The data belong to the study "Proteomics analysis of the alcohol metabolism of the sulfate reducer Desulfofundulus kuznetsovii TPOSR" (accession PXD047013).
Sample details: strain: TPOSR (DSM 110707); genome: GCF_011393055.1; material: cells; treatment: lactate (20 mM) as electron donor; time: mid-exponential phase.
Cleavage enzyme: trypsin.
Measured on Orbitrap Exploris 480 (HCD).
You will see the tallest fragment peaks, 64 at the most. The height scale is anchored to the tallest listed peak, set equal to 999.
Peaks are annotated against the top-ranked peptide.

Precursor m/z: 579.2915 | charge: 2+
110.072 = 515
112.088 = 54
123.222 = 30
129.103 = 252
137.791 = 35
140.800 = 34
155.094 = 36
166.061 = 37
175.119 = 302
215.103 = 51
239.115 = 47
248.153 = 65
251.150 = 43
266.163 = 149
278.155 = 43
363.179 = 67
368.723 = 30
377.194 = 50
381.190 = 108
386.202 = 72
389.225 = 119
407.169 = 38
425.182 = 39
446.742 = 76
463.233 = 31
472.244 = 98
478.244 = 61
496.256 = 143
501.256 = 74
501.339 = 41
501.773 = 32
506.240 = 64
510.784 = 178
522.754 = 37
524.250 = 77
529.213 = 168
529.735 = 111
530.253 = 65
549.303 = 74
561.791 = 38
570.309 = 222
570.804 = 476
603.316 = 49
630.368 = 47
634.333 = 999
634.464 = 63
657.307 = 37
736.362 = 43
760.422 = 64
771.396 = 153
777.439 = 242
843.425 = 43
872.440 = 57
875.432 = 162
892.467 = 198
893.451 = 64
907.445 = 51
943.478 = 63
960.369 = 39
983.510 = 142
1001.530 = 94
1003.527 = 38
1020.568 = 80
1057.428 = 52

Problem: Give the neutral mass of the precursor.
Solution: The m/z less the proton mass (1.00728), all multiplied by 2, is 1156.568 Da.

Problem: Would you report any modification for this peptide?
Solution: No, none.

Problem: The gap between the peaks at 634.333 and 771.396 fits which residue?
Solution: The peaks are 137.063 apart, matching histidine (H) with residue mass 137.059.

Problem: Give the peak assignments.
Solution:
- 634.333: y5
- 110.072: imm. H
- 175.119: y1
- 771.396: y6
- 496.256: a5
- 472.244: y8²⁺
- 524.250: b5
- 386.202: y6²⁺
- 506.240: b5-H2O
- 943.478: y8
- 872.440: y7
- 112.088: imm. R-NH3
- 215.103: b2
- 425.182: int DATH
- 463.233: y8-H2O²⁺

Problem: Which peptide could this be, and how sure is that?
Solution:
1) VDATHPYAQR (prob. 99%)